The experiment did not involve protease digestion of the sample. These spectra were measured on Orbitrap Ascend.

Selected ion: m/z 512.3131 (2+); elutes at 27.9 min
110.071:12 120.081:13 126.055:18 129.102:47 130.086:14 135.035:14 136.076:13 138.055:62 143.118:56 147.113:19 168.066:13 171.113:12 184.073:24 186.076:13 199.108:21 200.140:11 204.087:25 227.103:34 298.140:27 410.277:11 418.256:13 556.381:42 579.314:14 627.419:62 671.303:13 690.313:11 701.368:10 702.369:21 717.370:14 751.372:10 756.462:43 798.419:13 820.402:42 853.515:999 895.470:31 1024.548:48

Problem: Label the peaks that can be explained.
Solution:
147.11 y1 +K
556.38 y5
627.42 y6 +A
756.46 y7 +E
853.52 y8 +P
171.11 b2 +AV
129.10 y1-18
130.09 y1-17
418.26 y8-18^2
143.12 a2
199.11 int(PE-28)
200.14 int(AK)
227.10 int(PE)
298.14 int(PEA)
410.28 int(PIAK)
579.31 int(PEAPIA)

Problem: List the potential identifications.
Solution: AVPEAPIAKK
Confidence: near certain, 99%
Runners-up: none

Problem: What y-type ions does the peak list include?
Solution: y1, y5, y6, y7 and y8.

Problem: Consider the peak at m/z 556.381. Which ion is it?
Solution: It is y5 at m/z 556.381: the last 5 residues (PIAKK), charge 1+.

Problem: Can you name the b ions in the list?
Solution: b2.

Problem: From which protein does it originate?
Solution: Retinoic acid-induced protein 1 (RAI1, Q7Z5J4), residues 980 to 989.